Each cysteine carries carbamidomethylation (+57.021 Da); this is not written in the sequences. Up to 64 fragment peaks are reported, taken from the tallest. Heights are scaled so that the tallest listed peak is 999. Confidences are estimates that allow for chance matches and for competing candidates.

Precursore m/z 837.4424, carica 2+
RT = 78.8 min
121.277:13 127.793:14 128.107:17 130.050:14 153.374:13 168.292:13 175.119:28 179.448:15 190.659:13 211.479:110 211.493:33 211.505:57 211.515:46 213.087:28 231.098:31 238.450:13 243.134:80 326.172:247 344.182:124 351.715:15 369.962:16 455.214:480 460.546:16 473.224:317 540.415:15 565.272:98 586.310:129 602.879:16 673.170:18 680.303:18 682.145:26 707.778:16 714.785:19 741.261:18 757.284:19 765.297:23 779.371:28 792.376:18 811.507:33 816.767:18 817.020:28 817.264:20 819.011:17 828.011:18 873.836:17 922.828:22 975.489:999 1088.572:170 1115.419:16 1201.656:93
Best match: [+27.9949]-TITELLPVVDNFER (very likely)
PTMs: formylation on the N-terminus; Chemical formula: C75H120N18O25; Theoretical neutral mass: 1672.8672 Da; Error: +1.8 ppm; Matched intensity: 79%; Backbone bonds with an ion: 10 of 13; Taxon: Synechocystis sp.; Neutral mass: 1672.870 Da; Residues the ladder does not order: P7-V8, N11-E13
What each peak is: 130.050: b1, 175.119: y1, 213.087: TE-H2O internal, 231.098: TE internal, 243.134: b2, 326.172: b3-H2O, 344.182: b3, 455.214: b4-H2O, 473.224: b4, 565.272: y4, 586.310: b5, 680.303: y5, 779.371: y6, 975.489: y8, 1088.572: y9, 1201.656: y10

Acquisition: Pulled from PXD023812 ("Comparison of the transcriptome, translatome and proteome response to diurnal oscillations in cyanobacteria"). The sample was obtained from Synechocystis sp. PCC 6803 substr. GT-I. Experimental condition: strain: PCC 6803 substrain GT-I; material: cells; medium: BG-11; setting: turbidostat photobioreactor, artificial day-night light regime, 7% CO2. Protease: trypsin. The instrument in this experiment was Q Exactive HF; ions were fragmented by HCD.